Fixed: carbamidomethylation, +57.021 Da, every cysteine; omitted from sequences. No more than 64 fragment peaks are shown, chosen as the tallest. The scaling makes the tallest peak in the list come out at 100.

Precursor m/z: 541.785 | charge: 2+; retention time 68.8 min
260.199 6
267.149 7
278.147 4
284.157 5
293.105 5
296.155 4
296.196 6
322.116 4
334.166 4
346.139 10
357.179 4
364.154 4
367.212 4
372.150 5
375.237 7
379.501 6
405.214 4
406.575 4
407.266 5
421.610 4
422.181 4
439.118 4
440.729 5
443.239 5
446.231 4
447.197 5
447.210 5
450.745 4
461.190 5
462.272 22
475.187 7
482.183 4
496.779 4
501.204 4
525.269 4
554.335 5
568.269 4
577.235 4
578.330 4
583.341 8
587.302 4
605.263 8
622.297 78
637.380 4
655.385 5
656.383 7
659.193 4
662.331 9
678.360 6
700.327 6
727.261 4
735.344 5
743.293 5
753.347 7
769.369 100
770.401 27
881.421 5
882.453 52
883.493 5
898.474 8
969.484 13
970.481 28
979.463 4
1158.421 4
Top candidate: LSIFCSSLR - 99%
Modifications: only the fixed ones
Share of listed intensity explained: 46%
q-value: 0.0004
Protein match: Alpha-1,3/1,6-mannosyltransferase alg2 (alg2, Q96WW6)
Protein positions: 87-95
Species: Schizosaccharomyces pombe
Precursor neutral mass: 1081.555 Da
Peaks accounted for: [(375.237, "y3"), (462.272, "y4"), (622.297, "y5"), (769.369, "y6"), (882.453, "y7"), (969.484, "y8"), (296.196, "b3-H2O")]

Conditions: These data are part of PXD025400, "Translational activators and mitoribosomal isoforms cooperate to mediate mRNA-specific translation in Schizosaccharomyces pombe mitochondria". The material is from Schizosaccharomyces pombe 927. Sample conditions: material: mitochondria; extract: anti-cMyc immunoprecipitate. Protease: trypsin. Spectrometer: timsTOF Pro.